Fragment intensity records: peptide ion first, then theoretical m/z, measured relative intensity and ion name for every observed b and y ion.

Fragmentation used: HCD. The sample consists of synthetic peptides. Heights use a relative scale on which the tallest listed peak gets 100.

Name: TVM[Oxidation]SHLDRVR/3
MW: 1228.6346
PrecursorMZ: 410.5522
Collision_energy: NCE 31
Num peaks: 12
175.119 24 y_1
201.123 20 b_2
215.648 7 y_3 2+
274.187 4 y_2
329.703 4 y_5 2+
398.233 17 y_6 2+
430.288 20 y_3
441.749 63 y_7 2+
515.267 100 y_8 2+
545.315 2 y_4
564.801 13 y_9 2+
658.399 4 y_5

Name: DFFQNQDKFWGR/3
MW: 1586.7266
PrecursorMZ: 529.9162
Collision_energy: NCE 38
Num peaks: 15
175.119 25 y_1
232.140 53 y_2
263.103 28 b_2
347.195 6 y_5 2+
418.220 81 y_3
468.738 6 y_7 2+
525.759 22 y_8 2+
565.288 100 y_4
589.789 12 y_9 2+
663.323 25 y_10 2+
693.383 62 y_5
808.410 56 y_6
936.469 25 y_7
1050.512 59 y_8
1178.570 3 y_9

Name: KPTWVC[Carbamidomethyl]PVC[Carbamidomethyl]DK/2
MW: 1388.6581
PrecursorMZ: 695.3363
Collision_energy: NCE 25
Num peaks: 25
147.113 23 y_1
226.155 68 b_2
262.140 24 y_2
327.203 9 b_3
386.694 2 b_6 2+
422.170 42 y_3
484.755 3 b_8 2+
513.282 13 b_4
521.239 3 y_4
532.239 3 y_8 2+
564.770 1 b_9 2+
582.762 3 y_9 2+
612.350 28 b_5
618.292 54 y_5
622.284 9 b_10 2+
631.289 100 y_10 2+
772.381 27 b_6
778.322 57 y_6
877.391 40 y_7
968.502 28 b_8
1063.470 36 y_8
1128.533 14 b_9
1164.518 51 y_9
1243.560 20 b_10
1261.570 57 y_10

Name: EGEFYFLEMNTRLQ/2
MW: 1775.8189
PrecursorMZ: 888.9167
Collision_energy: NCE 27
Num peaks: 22
147.076 23 y_1
187.071 7 b_2
260.160 12 y_2
316.114 32 b_3
416.262 14 y_3
463.182 13 b_4
517.309 13 y_4
626.246 17 b_5
631.352 26 y_5
731.363 4 y_11 2+
759.340 4 b_12 2+
762.393 54 y_6
773.314 12 b_6
886.398 6 b_7
891.435 83 y_7
1004.519 93 y_8
1015.441 7 b_8
1151.588 100 y_9
1314.651 50 y_10
1461.719 12 y_11
1517.673 7 b_12
1630.757 4 b_13

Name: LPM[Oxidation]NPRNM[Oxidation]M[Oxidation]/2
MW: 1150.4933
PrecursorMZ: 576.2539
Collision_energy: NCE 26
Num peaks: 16
166.053 4 y_1
211.144 4 b_2
313.089 1 y_2
358.180 2 b_3
427.132 1 y_3
471.186 9 y_7 2+
472.222 7 b_4
493.731 2 b_8 2+
519.712 100 y_8 2+
583.233 1 y_4
680.285 17 y_5
725.376 1 b_6
794.328 11 y_6
941.364 11 y_7
986.455 2 b_8
1038.417 3 y_8

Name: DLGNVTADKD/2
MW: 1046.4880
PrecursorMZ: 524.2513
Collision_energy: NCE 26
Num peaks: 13
134.045 9 y_1
229.118 35 b_2
262.140 11 y_2
286.140 8 b_3
377.167 8 y_3
400.183 11 b_4
448.204 14 y_4
457.733 5 b_9 2+
499.251 10 b_5
549.251 49 y_5
648.320 15 y_6
762.363 9 y_7
819.384 100 y_8

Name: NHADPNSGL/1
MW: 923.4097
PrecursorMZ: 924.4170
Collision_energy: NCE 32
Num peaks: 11
252.109 67 b_2
323.146 39 b_3
438.173 100 b_4
487.251 47 y_5
535.226 3 b_5
602.278 13 y_6
649.269 6 b_6
673.315 4 y_7
736.301 6 b_7
793.322 7 b_8
810.374 12 y_8

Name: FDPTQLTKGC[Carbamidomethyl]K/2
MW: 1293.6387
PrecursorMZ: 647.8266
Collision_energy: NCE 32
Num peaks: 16
147.113 5 y_1
263.103 9 b_2
307.143 2 y_2
364.165 8 y_3
417.729 3 y_7 2+
468.253 8 y_8 2+
492.260 5 y_4
516.779 100 y_9 2+
574.292 10 y_10 2+
593.308 14 y_5
702.346 2 b_6
706.392 14 y_6
834.450 12 y_7
935.498 11 y_8
1032.551 16 y_9
1148.541 1 b_10

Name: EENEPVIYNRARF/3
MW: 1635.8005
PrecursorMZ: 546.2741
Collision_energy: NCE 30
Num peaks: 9
166.086 6 y_1
259.092 3 b_2
413.720 11 y_6 2+
470.262 14 y_7 2+
519.796 10 y_8 2+
568.322 100 y_9 2+
632.844 11 y_10 2+
689.865 36 y_11 2+
754.386 3 y_12 2+

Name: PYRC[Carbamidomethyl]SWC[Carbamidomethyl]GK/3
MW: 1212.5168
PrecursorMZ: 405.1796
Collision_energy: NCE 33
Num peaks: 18
147.113 29 y_1
204.134 46 y_2
209.116 2 b_3 2+
261.123 3 b_2
289.131 3 b_4 2+
332.647 3 b_5 2+
364.165 42 y_3
417.224 4 b_3
425.687 3 b_6 2+
477.208 20 y_7 2+
550.244 12 y_4
558.739 100 y_8 2+
577.255 2 b_4
637.276 5 y_5
664.287 9 b_5
797.307 8 y_6
850.366 8 b_6
953.408 1 y_7